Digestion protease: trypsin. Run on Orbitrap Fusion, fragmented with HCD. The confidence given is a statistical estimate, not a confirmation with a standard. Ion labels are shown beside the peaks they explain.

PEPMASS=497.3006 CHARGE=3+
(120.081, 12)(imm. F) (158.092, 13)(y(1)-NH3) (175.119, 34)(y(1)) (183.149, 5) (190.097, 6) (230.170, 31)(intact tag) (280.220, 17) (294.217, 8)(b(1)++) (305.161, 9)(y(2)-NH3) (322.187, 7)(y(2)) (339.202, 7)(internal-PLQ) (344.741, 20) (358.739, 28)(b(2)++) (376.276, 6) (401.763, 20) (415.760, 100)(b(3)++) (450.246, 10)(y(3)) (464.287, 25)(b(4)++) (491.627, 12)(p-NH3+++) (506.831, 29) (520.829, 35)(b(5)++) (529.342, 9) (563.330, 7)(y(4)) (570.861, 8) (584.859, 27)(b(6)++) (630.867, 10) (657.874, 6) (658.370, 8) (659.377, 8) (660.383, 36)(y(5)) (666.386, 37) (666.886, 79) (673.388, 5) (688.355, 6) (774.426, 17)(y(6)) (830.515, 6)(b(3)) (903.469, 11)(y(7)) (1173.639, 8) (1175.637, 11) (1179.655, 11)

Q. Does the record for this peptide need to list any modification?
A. Yes, a TMT 6/10/11-plex tag on the N-terminus and a TMT 6/10/11-plex tag on K1.

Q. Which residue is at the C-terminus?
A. R = arginine.

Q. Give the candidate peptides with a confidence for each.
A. (tmt)-K(tmt)ENPLQFR
Posterior probability: 0.99

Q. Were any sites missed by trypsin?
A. 1 in total, after K1.

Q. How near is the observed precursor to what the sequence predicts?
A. The m/z should be 497.3012 in theory, so the error is -1.3 ppm.

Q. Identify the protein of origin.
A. Moesin/ezrin/radixin homolog 1 (Moe, P46150), residues 73 to 80 (other genes whose proteins hold it: 1).